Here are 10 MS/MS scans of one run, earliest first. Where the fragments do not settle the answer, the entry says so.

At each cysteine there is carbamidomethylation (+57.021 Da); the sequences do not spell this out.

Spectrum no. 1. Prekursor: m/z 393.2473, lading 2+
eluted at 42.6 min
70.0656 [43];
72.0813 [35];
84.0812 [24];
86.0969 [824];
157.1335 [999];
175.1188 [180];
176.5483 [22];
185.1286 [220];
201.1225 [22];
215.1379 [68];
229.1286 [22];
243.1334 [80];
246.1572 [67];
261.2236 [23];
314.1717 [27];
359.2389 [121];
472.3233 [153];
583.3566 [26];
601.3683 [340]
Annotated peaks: imm(L/I) 86.0969 | a2 157.1335 | y1 175.1188 | b2 185.1286 | int IE-CO 215.1379 | y2-NH3 229.1286 | int IE 243.1334 | y2 246.1572 | b3 314.1717 | y3 359.2389 | y4 472.3233 | y5-H2O 583.3566 | y5 601.3683
First choice: AIELLAR, 0.45 / AIEILAR, 0.45
I/L variants: identical fragment masses.

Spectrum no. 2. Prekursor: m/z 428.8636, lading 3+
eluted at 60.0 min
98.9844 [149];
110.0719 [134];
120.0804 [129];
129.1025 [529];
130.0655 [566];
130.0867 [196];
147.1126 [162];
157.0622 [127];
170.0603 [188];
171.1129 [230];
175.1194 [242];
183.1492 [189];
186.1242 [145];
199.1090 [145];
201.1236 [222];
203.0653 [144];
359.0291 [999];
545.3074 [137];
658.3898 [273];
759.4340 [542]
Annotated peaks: none made
First choice: no confident match

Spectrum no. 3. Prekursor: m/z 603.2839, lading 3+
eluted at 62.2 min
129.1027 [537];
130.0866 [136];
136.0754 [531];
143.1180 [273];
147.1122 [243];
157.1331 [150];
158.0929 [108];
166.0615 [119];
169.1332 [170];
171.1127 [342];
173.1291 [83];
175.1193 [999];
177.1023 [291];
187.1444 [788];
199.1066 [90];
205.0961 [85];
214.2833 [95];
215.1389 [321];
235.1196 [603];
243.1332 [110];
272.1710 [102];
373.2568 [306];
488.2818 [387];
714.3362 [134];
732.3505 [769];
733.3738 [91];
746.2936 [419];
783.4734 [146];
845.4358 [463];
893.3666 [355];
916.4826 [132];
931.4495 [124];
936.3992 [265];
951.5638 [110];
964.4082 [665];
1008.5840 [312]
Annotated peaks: none made
First choice: none found
Seems to contain ions of: DDERTEFALEDDVVR/3 at m/z 603.62, with y1 175.1193 | y3 373.2568 | y4 488.2818 | y6 732.3505 | b6 746.2936 | y7 845.4358 | b7 893.3666

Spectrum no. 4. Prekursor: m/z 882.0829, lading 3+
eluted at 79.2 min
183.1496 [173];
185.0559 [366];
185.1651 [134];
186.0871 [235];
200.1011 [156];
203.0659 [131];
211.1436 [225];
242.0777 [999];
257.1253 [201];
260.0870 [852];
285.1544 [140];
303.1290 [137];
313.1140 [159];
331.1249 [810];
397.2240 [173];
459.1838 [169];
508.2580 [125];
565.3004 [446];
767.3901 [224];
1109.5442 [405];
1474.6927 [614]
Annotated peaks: none made
First choice: not identified

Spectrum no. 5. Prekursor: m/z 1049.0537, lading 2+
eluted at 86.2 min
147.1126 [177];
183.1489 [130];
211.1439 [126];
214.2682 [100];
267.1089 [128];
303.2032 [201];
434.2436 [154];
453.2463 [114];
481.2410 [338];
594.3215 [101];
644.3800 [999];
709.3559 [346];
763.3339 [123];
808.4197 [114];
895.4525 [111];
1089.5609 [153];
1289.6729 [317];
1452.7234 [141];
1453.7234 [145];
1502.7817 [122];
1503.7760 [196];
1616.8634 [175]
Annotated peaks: none made
First choice: not identified
Seems to contain ions of: TLEHLDVSLETVDPIMGVK/2 at m/z 1048.55, with y1 147.1126 | y3 303.2032 | y4 434.2436 | b4 481.2410 | b5 594.3215 | y6 644.3800 | b6 709.3559 | b7 808.4197 | b8 895.4525 | b13 1452.7234 | y14 1502.7817

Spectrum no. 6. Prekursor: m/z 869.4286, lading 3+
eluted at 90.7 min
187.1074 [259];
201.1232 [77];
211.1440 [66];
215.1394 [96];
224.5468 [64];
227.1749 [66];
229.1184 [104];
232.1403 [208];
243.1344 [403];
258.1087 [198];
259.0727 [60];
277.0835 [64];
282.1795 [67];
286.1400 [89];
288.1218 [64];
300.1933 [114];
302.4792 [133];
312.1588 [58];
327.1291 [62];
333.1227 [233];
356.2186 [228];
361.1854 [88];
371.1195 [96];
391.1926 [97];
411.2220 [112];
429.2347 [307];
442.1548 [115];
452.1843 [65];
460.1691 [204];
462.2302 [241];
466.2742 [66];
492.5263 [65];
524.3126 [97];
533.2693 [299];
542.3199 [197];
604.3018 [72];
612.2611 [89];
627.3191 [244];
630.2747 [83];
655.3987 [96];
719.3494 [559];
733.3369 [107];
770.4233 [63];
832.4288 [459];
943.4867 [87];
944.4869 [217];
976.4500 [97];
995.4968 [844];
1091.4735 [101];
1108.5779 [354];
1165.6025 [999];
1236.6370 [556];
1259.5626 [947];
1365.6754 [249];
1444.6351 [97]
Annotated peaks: none made
First choice: no peptide assigned

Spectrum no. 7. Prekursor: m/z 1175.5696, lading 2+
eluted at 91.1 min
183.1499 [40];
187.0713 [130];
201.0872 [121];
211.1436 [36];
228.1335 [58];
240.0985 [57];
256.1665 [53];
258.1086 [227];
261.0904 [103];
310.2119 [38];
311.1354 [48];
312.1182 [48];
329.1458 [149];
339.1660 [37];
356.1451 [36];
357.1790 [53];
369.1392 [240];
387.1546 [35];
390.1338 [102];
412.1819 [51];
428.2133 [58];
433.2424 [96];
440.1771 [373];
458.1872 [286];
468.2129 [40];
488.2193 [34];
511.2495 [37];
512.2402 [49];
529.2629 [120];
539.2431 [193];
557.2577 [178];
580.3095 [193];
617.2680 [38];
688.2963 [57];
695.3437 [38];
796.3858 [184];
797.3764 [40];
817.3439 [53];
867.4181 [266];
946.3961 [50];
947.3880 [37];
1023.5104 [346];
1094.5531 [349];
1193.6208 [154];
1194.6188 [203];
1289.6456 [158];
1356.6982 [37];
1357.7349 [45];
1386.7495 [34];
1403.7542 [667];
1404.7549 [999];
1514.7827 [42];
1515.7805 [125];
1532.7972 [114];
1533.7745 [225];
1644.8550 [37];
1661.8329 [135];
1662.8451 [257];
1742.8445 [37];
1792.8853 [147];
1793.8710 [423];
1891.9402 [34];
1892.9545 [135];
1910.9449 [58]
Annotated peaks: none made
First choice: no reliable match
Seems to contain ions of: EAEGAVMEEPIVAGVATDFSQAK/2 at m/z 1175.07, with b2 201.0872 | y4 433.2424 | b5 458.1872 | b6 557.2577 | y5 580.3095 | b7 688.2963 | y7 796.3858 | b8 817.3439 | y8 867.4181 | y10 1023.5104 | y11 1094.5531 | y12 1193.6208 | y14 1403.7542 | y15 1532.7972 | y16 1661.8329 | y17 1792.8853 | y18 1891.9402

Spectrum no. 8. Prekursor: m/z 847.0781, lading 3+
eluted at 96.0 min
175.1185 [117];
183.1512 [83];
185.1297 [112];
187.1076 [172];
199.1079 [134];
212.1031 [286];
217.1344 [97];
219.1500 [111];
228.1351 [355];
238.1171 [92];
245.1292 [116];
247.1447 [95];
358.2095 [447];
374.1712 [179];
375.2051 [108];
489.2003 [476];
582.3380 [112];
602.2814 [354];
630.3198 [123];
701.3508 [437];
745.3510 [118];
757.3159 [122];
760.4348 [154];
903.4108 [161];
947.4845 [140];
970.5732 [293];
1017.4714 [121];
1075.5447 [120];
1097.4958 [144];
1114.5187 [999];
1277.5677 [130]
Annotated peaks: none made
First choice: no peptide assigned

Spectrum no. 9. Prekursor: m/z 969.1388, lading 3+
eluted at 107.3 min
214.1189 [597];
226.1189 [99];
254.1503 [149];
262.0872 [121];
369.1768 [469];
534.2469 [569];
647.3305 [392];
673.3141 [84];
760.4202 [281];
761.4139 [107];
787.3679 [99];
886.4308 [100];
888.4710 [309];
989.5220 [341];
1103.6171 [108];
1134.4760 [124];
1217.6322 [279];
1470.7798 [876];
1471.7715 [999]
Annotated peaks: none made
First choice: no reliable match

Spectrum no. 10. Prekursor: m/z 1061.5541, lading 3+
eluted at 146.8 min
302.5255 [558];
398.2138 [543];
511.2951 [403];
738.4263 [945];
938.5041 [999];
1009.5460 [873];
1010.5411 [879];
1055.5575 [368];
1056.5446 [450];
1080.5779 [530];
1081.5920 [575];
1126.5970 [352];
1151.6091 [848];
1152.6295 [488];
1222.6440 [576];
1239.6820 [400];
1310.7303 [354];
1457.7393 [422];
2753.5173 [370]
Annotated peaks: none made
First choice: unknown
Seems to contain ions of: TLTGFEHVAVALADGLESFAAAAAEGAVLGGHK/3 at m/z 1060.89, with y4 398.2138 | y5 511.2951 | y8 738.4263 | y10 938.5041 | y11 1009.5460 | b10 1055.5575 | y12 1080.5779 | y13 1151.6091

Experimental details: Species: Microbacterium sp. Conditions of this sample: strain: HG3. Protein digestion was performed with trypsin. Recorded on Q Exactive HF.